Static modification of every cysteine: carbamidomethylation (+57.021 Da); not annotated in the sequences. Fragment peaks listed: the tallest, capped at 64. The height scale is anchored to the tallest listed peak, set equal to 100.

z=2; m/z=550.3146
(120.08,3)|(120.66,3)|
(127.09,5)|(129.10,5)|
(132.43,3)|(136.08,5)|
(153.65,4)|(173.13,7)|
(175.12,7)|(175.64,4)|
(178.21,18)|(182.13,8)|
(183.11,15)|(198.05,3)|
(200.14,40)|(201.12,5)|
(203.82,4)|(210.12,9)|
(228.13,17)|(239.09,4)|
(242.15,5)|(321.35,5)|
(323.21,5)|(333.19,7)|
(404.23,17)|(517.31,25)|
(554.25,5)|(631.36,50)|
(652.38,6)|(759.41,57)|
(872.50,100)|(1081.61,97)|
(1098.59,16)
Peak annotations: 175.12 = y1 +R, 333.19 = y3 +AS, 404.23 = y4 +A, 517.31 = y5 +L, 631.36 = y6 +N, 759.41 = y7 +Q, 872.50 = y8 +L, 228.13 = b2 +QV, 210.12 = b2-H2O, 323.21 = b3-H2O, 200.14 = a2, 242.15 = internal LQ
Call: QVLQNLAASR
Match confidence: confident
PTMs: none
Precursor error: +0.1 ppm
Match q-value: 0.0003
From protein: Sec1 family domain-containing protein 2-like (LOC113499992, A0A7E5W710)
Position in protein: 419-428
Order not fixed by the main ion series: Q1-V2, A8-S9

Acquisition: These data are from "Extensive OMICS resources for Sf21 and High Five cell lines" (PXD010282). Species listed for the study: Spodoptera frugiperda and Trichoplusia ni. Sample conditions: strain: High Five; material: cells; extract: tryptic peptides, high pH reversed-phase prefractionated; method: MaxQuant Andromeda peak list, HCD FTMS. The digestion used trypsin. Processing: isotope clusters collapsed and converted to charge 1; other peaks left as measured.